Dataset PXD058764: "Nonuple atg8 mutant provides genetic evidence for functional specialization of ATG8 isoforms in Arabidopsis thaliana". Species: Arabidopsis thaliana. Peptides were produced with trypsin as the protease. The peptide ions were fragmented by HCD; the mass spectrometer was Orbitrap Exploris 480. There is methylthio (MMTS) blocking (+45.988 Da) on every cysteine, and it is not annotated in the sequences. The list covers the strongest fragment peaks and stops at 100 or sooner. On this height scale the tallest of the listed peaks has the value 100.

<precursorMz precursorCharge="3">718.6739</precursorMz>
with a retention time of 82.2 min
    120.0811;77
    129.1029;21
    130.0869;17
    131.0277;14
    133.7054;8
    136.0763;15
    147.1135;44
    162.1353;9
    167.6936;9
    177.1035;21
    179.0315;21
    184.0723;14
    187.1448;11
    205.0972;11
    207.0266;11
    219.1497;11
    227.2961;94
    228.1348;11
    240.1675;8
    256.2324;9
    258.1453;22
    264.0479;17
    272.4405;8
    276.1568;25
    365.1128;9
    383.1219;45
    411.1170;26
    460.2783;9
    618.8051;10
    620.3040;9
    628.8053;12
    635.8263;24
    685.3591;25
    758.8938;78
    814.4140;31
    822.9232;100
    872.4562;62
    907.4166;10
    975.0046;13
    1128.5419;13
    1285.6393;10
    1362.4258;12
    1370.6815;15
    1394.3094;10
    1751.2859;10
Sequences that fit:
- GCGFVQFVNRPNAEEALEK [0.99]
Modifications: only the fixed ones; Chemical formula: C93H144N26O29S2; Monoisotopic mass: 2153.0034 Da; Precursor mass error: -1.6 ppm; Backbone bonds with an ion: 10 of 18
Fragment ions: {"Imm-F": 120.0811, "y1-H2O": 129.1029, "y1-NH3": 130.0869, "y1": 147.1135, "internal GF-CO": 177.1035, "a2": 179.0315, "internal GF": 205.0972, "b2": 207.0266, "internal VQ": 228.1348, "y2-H2O": 258.1453, "b3": 264.0479, "y2": 276.1568, "a4": 383.1219, "b4": 411.1170, "y4": 460.2783, "y11^2+": 635.8263, "y12^2+": 685.3591, "y13^2+": 758.8938, "y14-NH3^2+": 814.4140, "y14^2+": 822.9232, "y15^2+": 872.4562}